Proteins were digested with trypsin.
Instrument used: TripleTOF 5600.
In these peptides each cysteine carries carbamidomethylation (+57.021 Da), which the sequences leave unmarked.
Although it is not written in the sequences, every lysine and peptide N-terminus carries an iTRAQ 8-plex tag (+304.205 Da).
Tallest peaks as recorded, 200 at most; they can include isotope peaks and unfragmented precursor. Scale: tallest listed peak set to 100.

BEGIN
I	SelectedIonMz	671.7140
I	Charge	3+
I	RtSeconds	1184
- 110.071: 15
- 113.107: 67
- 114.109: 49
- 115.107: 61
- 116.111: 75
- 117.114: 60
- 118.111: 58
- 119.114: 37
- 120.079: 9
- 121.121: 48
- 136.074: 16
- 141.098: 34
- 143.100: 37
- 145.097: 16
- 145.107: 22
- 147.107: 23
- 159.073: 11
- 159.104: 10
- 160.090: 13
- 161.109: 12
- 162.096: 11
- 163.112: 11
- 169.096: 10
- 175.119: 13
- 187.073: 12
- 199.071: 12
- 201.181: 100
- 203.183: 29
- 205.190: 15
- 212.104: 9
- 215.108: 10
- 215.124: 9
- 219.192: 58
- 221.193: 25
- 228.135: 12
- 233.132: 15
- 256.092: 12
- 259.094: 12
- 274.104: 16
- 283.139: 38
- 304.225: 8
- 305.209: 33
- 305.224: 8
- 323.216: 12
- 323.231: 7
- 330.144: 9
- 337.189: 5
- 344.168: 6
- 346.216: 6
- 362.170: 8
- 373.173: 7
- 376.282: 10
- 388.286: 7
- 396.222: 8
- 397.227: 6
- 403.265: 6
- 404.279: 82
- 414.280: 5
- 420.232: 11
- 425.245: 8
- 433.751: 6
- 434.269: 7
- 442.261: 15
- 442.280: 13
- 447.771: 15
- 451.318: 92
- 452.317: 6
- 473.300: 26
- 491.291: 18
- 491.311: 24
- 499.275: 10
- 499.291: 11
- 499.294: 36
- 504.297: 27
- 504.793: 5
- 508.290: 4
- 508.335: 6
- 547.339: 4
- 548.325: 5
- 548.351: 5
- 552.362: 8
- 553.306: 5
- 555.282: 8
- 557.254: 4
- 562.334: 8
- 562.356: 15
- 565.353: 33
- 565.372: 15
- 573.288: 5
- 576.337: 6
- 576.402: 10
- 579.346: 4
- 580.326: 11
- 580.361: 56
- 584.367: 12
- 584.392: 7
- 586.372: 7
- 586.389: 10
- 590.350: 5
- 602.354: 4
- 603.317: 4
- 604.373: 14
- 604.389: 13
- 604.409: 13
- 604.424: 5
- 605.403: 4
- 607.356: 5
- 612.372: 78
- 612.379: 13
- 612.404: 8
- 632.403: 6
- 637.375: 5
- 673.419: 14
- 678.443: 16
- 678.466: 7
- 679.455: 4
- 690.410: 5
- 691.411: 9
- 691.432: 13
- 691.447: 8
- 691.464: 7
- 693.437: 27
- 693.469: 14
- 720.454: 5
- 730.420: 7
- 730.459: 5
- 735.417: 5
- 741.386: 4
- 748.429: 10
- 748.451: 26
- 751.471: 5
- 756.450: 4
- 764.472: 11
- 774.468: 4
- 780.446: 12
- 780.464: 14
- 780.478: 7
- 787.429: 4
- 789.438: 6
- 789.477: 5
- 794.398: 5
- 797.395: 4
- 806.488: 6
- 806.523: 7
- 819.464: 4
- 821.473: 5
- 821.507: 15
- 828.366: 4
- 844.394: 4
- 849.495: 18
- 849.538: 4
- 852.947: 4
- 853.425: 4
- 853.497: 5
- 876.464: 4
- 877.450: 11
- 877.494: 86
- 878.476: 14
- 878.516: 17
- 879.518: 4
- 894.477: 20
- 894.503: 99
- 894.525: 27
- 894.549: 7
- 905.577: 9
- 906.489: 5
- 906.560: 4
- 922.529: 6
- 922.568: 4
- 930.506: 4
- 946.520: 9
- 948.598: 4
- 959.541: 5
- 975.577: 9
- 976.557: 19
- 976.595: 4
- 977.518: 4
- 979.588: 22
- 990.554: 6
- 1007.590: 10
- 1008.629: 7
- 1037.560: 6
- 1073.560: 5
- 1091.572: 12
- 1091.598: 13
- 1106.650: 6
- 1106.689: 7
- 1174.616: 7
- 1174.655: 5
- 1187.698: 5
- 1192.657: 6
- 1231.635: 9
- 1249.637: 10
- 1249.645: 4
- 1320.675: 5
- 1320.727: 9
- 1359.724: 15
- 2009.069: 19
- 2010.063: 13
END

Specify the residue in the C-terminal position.
Lysine, K.

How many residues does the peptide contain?
It contains 14 residues.

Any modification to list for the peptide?
Modifications to report: none.

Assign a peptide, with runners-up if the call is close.
1) VSLSGEVDTGAIEK: 0.99

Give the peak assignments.
451.318 y1, 877.494 b6, 404.279 b1, 116.111 reporter ion, 113.107 reporter ion, 115.107 reporter ion, 117.114 reporter ion, 118.111 reporter ion, 580.361 y2, 114.109 reporter ion, 121.121 reporter ion, 119.114 reporter ion, 693.437 y3, 473.300 b2-H2O, 748.451 b5, 491.311 b2, 976.557 b7, 849.495 a6, 274.104 int(SGE), 821.507 y5, 562.356 y2-H2O, 673.419 b4-H2O, 691.432 b4, 604.389 b3, 1091.598 b8, 256.092 int(SGE-H2O), 764.472 y4, 586.389 b3-H2O, 1249.637 b10, 376.282 a1, 576.402 a3, 1231.635 b10-H2O, 1174.616 b9-H2O, 373.173 int(SGEV), 1037.560 y7, 1192.657 b9, 452.317 y1 isotope, 1320.675 b11, 1073.560 b8-H2O, 720.454 a5
Likely interfering peptide: HGLPANIVVQLNK/3 at m/z 671.08, with 499.291 b2, 612.379 b3, 678.443 y3, 780.464 b5, 894.503 b6, 1007.590 b7